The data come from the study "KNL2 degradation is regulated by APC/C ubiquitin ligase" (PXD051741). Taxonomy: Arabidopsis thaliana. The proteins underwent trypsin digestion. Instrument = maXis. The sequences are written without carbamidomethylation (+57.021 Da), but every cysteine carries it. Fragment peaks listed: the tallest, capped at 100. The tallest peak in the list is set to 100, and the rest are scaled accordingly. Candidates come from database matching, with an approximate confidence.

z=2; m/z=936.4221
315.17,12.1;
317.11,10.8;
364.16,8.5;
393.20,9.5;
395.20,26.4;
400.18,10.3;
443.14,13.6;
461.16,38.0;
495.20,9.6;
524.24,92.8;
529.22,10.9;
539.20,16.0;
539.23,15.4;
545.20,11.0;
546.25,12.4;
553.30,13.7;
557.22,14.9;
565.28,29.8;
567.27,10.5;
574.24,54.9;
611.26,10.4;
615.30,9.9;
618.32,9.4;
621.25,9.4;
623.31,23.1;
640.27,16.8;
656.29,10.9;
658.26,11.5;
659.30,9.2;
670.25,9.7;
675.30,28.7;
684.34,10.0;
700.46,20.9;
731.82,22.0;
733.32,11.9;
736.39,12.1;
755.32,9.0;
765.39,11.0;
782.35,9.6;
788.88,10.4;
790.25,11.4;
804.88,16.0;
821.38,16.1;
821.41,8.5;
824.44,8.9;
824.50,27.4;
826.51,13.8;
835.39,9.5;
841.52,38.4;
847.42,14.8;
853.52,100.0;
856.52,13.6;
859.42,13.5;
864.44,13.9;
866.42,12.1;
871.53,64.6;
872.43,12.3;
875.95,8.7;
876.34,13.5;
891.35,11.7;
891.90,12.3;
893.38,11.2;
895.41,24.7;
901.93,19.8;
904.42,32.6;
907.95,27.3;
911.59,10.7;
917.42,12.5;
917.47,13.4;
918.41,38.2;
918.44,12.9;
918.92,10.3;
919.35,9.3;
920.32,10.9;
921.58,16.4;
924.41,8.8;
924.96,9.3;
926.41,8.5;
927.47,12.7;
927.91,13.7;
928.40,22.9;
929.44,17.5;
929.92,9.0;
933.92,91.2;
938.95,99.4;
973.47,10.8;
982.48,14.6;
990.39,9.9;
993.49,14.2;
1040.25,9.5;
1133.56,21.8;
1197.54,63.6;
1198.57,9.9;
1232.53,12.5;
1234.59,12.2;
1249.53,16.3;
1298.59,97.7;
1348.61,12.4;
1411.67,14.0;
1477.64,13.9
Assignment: GSSNDITGM[+15.9949]EQIVETM[+15.9949]K [secure, 99%]
Modifications: oxidation on M9 and oxidation on M16
Theoretical neutral mass: 1870.8288 Da
Share of listed intensity explained: 34%
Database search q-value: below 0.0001
Neutral mass: 1870.830 Da
Matched peaks:
m/z 317.11: int SND
m/z 395.20: y3
m/z 461.16: b5
m/z 524.24: y4
m/z 546.25: a6
m/z 557.22: b6-NH3
m/z 574.24: b6
m/z 623.31: y5
m/z 658.26: b7-NH3
m/z 675.30: b7
m/z 736.39: y6
m/z 847.42: y7-NH3
m/z 864.44: y7
m/z 904.42: prec-CH4SO++
m/z 927.91: prec-NH3++
m/z 928.40: prec-NH3++ 13C
m/z 990.39: b10-H2O
m/z 993.49: y8
m/z 1197.54: y10
m/z 1232.53: b12-NH3
m/z 1234.59: y11-CH4SO
m/z 1249.53: b12
m/z 1298.59: y11
m/z 1348.61: b13
m/z 1411.67: y12
m/z 1477.64: b14